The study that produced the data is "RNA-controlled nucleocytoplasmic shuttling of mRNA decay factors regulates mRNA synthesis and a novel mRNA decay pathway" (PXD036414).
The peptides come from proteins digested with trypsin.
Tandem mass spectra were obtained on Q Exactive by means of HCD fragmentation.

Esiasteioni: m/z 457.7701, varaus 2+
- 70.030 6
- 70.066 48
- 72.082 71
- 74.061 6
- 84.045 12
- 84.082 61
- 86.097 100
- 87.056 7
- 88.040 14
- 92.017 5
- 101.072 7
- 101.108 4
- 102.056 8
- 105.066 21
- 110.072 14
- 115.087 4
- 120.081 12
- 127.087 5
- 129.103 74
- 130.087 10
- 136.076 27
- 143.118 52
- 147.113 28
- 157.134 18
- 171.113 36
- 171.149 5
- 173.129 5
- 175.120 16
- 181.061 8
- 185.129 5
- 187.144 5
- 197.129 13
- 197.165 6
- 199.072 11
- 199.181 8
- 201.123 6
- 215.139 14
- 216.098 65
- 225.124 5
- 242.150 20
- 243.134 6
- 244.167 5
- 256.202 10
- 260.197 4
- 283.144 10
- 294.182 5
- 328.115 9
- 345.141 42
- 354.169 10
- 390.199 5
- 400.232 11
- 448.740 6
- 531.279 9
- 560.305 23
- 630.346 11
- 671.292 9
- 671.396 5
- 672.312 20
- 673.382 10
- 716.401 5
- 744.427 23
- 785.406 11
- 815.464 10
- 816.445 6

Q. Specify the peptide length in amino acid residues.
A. The peptide has 9 residues.

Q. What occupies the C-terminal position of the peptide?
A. It is lysine (K).

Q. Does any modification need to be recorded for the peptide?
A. No modifications to list.

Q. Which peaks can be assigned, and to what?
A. 86.097 (immonium L/I), 129.103 (y1-H2O), 72.082 (immonium V), 84.082 (immonium K-NH3), 143.118 (a2), 171.113 (b2), 147.113 (y1), 744.427 (y7), 560.305 (y5), 242.150 (b3), 84.045 (immonium E-H2O), 815.464 (y8), 130.087 (y1-NH3), 102.056 (immonium E), 87.056 (immonium N), 390.199 (y3), 101.108 (immonium K)

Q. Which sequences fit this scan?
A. VAAIGLNEK
How sure: 0.99

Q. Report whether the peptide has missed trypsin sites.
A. It has none.

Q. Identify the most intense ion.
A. The peak at m/z 86.097 is assigned to immonium L/I, which represents the immonium ion of leucine or isoleucine.

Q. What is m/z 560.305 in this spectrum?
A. At m/z 560.305 the ion is y5, which denotes the last 5 residues (GLNEK), charge 1+.

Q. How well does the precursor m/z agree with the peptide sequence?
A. The calculated value is m/z 457.7689, and the resulting error is +2.6 ppm.